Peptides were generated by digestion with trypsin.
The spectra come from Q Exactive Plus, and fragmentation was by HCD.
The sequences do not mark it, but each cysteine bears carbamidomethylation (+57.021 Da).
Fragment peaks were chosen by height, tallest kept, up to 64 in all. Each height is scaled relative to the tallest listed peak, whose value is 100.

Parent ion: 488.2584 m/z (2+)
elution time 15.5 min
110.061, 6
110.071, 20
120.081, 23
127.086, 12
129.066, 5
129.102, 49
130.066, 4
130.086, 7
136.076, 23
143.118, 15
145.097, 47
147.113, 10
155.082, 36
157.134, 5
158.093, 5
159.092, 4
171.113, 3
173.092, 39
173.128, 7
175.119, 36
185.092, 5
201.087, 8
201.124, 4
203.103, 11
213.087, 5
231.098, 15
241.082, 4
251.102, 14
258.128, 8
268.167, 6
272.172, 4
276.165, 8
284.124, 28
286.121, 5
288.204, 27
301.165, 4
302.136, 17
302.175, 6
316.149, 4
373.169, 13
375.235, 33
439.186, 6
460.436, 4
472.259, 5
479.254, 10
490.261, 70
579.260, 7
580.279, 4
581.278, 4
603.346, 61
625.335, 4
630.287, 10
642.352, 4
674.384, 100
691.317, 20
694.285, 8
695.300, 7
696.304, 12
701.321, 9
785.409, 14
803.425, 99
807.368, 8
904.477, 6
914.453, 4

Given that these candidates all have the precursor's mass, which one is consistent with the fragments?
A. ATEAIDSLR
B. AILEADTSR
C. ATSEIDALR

Result: A, ATEAIDSLR. Per candidate, the matched b and y ions number 12 for A, 2 for B and 5 for C.

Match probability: 0.99
Explained peaks: 175.12: y1 +R, 288.20: y2 +L, 375.24: y3 +S, 490.26: y4 +D, 603.35: y5 +I, 302.18: y5^2+, 674.38: y6 +A, 803.43: y7 +E, 904.48: y8 +T, 173.09: b2 +AT, 302.14: b3 +E, 373.17: b4 +A, 158.09: y1-17, 785.41: y7-18, 155.08: b2-18, 284.12: b3-18, 145.10: a2, 479.25: prec-18^2+, 173.13: SL-28 internal, 201.09: EA internal, 201.12: SL internal, 203.10: TE-28 internal, 213.09: TE-18 internal, 231.10: TE internal, 316.15: IDS internal